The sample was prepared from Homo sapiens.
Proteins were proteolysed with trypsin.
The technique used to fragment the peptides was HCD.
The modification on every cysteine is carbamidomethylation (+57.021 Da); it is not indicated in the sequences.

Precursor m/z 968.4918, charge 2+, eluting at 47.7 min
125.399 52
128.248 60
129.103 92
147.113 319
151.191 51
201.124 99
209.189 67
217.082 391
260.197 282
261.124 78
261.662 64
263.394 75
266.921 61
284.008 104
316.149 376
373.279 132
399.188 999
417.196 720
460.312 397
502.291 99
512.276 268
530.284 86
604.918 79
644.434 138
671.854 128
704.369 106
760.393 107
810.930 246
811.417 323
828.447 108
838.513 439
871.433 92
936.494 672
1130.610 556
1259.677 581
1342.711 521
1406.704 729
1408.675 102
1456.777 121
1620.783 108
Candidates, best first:
1. TDVTIM[+15.9949]EYEGHALSLLK	99%
Elemental formula: C85H138N20O29S | Matched intensity: 76% | Bond coverage: 12 of 16
Assigned peaks: y1 at 147.113 | y2 at 260.197 | y3 at 373.279 | y4 at 460.312 | y6 at 644.434 | y8 at 838.513 | y10 at 1130.610 | y11 at 1259.677 | y12 at 1406.704 | y13(2+) at 760.393 | y14(2+) at 810.930 | b2 at 217.082 | b3 at 316.149 | b4 at 417.196 | b5 at 530.284 | y1-H2O at 129.103 | b4-H2O at 399.188 | b5-H2O at 512.276 | p-CH4SO(2+) at 936.494 | internal VT at 201.124